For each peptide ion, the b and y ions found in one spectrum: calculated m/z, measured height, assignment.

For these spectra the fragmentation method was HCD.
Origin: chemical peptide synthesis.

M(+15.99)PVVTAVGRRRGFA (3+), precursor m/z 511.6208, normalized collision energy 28
245.095, 16% b2
344.164, 16% b3
443.232, 4% b4
495.291, 8% y9++
545.815, 42% y10++
595.349, 82% y11++
644.883, 72% y12++
693.410, 100% y13++

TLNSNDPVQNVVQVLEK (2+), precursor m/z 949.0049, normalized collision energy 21
147.113, 7% y1
215.139, 6% b2
276.155, 19% y2
329.182, 11% b3
389.239, 53% y3
416.214, 8% b4
488.308, 19% y4
530.257, 7% b5
616.366, 33% y5
626.867, 7% y11++
645.284, 50% b6
684.380, 2% y12++
715.435, 24% y6
741.402, 3% y13++
784.918, 18% y14++
814.503, 6% y7
841.405, 11% b8
841.939, 94% y15++
898.481, 4% y16++
928.546, 26% y8
969.464, 8% b9
1056.605, 27% y9
1083.506, 2% b10
1155.673, 5% y10
1182.575, 12% b11
1252.726, 100% y11
1281.643, 13% b12
1367.753, 30% y12
1409.702, 9% b13
1481.796, 13% y13
1508.770, 21% b14
1568.828, 14% y14
1621.854, 9% b15
1682.871, 5% y15
1750.897, 5% b16

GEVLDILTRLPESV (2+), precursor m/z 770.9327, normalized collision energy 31
187.071, 55% b2
286.140, 100% b3
334.161, 8% y3
399.224, 32% b4
431.214, 100% y4
499.287, 17% b9++
514.251, 24% b5
544.298, 26% y5
627.335, 15% b6
700.399, 27% y6
801.446, 72% y7
914.531, 91% y8
997.568, 52% b9
1027.615, 35% y9
1110.652, 75% b10
1142.642, 73% y10
1255.726, 21% y11

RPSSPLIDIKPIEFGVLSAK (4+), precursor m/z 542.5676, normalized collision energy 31
147.113, 7% y1
209.637, 1% y4++
218.150, 8% y2
259.171, 1% y5++
263.143, 25% b5++
305.182, 19% y3
319.685, 2% b6++
341.193, 3% b3
361.216, 8% y7++
376.227, 2% b7++
418.266, 29% y4
428.225, 76% b4
433.740, 2% b8++
517.334, 10% y5
525.278, 2% b5
530.805, 9% y10++
574.356, 38% y6
580.682, 1% y16+++
594.853, 20% y11++
602.856, 4% b11++
638.362, 100% b6
651.395, 9% y12++
659.398, 5% b12++
708.909, 24% y13++
721.424, 23% y7
723.919, 11% b13++
751.446, 10% b7
765.451, 22% y14++
821.993, 2% y15++
825.964, 3% b15++
850.467, 6% y8
866.473, 13% b8
963.551, 3% y9
979.557, 11% b9
1060.604, 53% y10
1107.652, 3% b10
1188.699, 2% y11

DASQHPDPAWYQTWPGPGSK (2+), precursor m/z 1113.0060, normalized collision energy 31
187.071, 3% b2
388.219, 22% y4
445.241, 10% y5
539.221, 37% b5
542.293, 100% y6
636.274, 4% b6
728.373, 15% y7
751.301, 24% b7
829.420, 6% y8
912.429, 6% y16++
919.390, 5% b9
957.479, 4% y9
1019.974, 1% y18++
1055.493, 3% y19++
1105.470, 9% b10
1120.542, 6% y10
1268.533, 3% b11
1306.621, 3% y11
1396.592, 3% b12
1474.711, 10% y13
1497.639, 3% b13
1683.719, 3% b14
1686.791, 6% y15

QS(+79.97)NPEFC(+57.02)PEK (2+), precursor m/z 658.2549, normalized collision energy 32
147.113, 27% y1
276.155, 7% y2
296.064, 6% b2
373.208, 100% y3
410.107, 4% b3
453.705, 56% y7++
533.239, 53% y4
680.307, 55% y5
809.350, 33% y6
906.403, 83% y7
1020.445, 16% y8

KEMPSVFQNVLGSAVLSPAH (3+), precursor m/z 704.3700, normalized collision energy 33
156.077, 65% y1
227.114, 12% y2
258.145, 7% b2
312.179, 1% y6++
324.167, 100% y3
389.185, 23% b3
410.207, 4% b7++
411.199, 53% y4
419.725, 3% y9++
474.236, 5% b8++
486.238, 2% b4
524.283, 31% y5
531.258, 18% b9++
573.270, 3% b5
580.792, 17% b10++
623.351, 21% y6
637.334, 2% b11++
665.845, 1% b12++
672.339, 28% b6
694.388, 9% y7
709.361, 1% b13++
781.420, 9% y8
819.407, 11% b7
838.442, 35% y9
947.466, 10% b8
951.526, 19% y10
1050.594, 1% y11
1061.508, 21% b9
1160.577, 10% b10
1164.637, 1% y12
1273.661, 1% b11

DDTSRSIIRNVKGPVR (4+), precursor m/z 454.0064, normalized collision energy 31
175.119, 6% y1
186.124, 13% y3++
214.634, 13% y4++
231.061, 12% b2
274.187, 9% y2
278.682, 2% y5++
371.240, 14% y3
428.262, 53% y4
463.288, 4% y8++
465.628, 2% y12+++
481.595, 5% b13+++
494.639, 20% y13+++
519.830, 12% y9++
522.775, 2% b9++
528.322, 100% y14+++
556.357, 4% y5
566.664, 39% y15+++
576.372, 2% y10++
579.797, 9% b10++
619.888, 4% y11++
629.331, 9% b11++
662.274, 2% b6
693.378, 16% b12++
721.889, 2% b13++
775.358, 1% b7

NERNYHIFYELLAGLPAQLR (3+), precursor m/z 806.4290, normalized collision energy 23
175.119, 3% y1
407.683, 3% b6++
464.225, 7% b7++
537.759, 7% b8++
584.352, 59% y5
619.291, 10% b9++
683.812, 41% b10++
697.436, 17% y6
740.354, 76% b11++
754.457, 86% y7
796.896, 83% b12++
825.494, 52% y8
832.415, 100% b13++
860.926, 45% b14++
917.468, 45% b15++
927.443, 7% b7
938.578, 17% y9
1051.662, 3% y10

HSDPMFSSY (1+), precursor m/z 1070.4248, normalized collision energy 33
182.081, 3% y1
225.098, 39% b2
269.113, 15% y2
340.125, 100% b3
356.145, 5% y3
437.178, 10% b4
503.214, 12% y4
568.218, 44% b5
634.254, 4% y5
715.287, 35% b6
731.307, 53% y6
802.319, 14% b7
846.334, 5% y7
889.351, 8% b8

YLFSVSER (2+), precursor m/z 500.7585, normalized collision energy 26
175.119, 3% y1
277.155, 31% b2
362.685, 5% y6++
391.194, 7% y3
424.223, 3% b3
490.262, 8% y4
577.294, 30% y5
724.362, 100% y6
837.446, 9% y7